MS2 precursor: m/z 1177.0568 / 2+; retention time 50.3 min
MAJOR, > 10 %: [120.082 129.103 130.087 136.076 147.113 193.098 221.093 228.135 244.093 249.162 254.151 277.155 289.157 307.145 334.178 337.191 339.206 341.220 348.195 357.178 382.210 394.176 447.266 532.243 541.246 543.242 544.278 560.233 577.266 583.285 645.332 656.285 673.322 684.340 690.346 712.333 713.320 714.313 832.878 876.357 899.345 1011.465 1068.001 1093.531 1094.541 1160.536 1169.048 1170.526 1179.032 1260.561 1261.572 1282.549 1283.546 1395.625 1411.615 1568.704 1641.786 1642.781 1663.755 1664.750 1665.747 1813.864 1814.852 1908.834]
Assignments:
m/z 120.082: Imm-F
m/z 129.103: y1-H2O+
m/z 130.087: y1-NH3+
m/z 136.076: Imm-Y
m/z 147.113: y1+
m/z 193.098: a2+
m/z 221.093: b2+
m/z 254.151: int. PGV
m/z 307.145: y2+
m/z 334.178: b3+
m/z 341.220: int. LLN
m/z 382.210: int. PGVQ
m/z 394.176: y3+
m/z 447.266: b4+
m/z 541.246: y4+
m/z 544.278: b5-NH3+
m/z 684.340: a6+
m/z 712.333: b6+
m/z 876.357: y7+
m/z 1093.531: b10+
m/z 1094.541: b10+ iso1
m/z 1260.561: y11+
m/z 1261.572: y11+ iso1
Call: GYLLNEPGVQPTSVYGDFSC[Carbamidomethyl]K with a sodium ion in place of a proton (+21.982 Da); the site is not settled
Assignment confidence: fairly confident
Protein's organism: Homo sapiens

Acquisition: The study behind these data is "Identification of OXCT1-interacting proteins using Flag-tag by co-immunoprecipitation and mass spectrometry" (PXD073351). This sample is of Homo sapiens origin. Experimental condition: strain: Huh7; material: cells; extract: Flag immunoprecipitate, in-gel trypsin digest. Proteins were subjected to digestion with trypsin. Fragmentation was carried out by HCD, with Q Exactive HF-X as the instrument.